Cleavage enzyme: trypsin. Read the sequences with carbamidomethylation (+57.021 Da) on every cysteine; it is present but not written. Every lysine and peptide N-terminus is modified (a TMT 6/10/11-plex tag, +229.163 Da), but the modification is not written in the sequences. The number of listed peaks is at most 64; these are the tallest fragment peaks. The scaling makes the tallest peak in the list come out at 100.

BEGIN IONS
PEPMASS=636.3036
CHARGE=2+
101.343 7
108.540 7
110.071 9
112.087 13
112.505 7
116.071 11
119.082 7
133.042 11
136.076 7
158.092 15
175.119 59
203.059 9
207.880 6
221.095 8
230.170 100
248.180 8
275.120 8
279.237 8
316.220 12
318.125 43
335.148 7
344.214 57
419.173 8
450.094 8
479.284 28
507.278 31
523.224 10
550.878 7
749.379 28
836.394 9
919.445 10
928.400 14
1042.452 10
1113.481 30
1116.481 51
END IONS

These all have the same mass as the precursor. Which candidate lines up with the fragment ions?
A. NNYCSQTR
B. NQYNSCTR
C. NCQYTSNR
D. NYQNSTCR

NYQNSTCR (D). Count the b and y ions that match: 3 for A, 6 for B, 3 for C and 8 for D.

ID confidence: 0.99
Ion assignments: R-NH3 immonium = 112.09; C(cam) immonium = 133.04; Y immonium = 136.08; y1-NH3 = 158.09; y1 = 175.12; tag ion = 230.17; a1 = 316.22; y2-NH3 = 318.13; y2 = 335.15; b1 = 344.21; y3-NH3 = 419.17; a2 = 479.28; b2 = 507.28; y4 = 523.22; b4 = 749.38; b5 = 836.39; b6-H2O = 919.45; y7 = 928.40